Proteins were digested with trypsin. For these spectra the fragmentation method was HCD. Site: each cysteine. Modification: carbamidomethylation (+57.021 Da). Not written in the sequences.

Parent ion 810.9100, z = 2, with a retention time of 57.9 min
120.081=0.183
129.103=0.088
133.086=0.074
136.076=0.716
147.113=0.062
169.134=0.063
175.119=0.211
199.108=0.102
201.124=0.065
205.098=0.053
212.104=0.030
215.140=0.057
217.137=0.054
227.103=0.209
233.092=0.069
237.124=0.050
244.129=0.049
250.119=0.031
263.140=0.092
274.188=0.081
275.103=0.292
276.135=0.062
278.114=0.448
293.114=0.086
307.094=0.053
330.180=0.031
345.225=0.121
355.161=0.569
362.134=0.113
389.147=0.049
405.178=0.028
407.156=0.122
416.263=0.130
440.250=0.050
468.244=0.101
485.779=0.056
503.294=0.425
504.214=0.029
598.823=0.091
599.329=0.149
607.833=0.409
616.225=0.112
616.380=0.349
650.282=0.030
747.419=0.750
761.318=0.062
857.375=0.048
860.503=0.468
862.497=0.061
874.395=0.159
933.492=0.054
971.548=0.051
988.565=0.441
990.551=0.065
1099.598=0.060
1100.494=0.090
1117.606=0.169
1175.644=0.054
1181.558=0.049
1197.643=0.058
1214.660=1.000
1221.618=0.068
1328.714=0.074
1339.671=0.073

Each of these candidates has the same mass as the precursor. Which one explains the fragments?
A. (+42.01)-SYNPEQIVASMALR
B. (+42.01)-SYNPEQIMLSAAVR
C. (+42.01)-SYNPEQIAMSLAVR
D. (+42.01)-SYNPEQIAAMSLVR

The answer is B, (+42.01)-SYNPEQIMLSAAVR. Matched b and y ions stand at 13 for A, 18 for B, 15 for C and 14 for D.

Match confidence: 0.99
Peak annotations: 136.08 is Y immonium; 175.12 is y1; 199.11 is PE-CO internal; 201.12 is LS internal; 212.10 is NP internal; 227.10 is PE internal; 250.12 is YN-CO internal; 274.19 is y2; 275.10 is b2-H2O; 278.11 is YN internal; 293.11 is b2; 345.23 is y3; 355.16 is PEQ internal; 389.15 is b3-H2O; 407.16 is b3; 416.26 is y4; 468.24 is PEQI internal; 485.78 is y9-H2O^2; 503.29 is y5; 504.21 is b4; 598.82 is y11-H2O^2; 607.83 is y11^2; 616.23 is b5-NH3; 616.38 is y6; 747.42 is y7; 761.32 is b6; 857.38 is b7-NH3; 860.50 is y8; 874.40 is b7; 988.57 is y9; 1099.60 is y10-H2O; 1117.61 is y10; 1197.64 is y11-NH3; 1214.66 is y11; 1328.71 is y12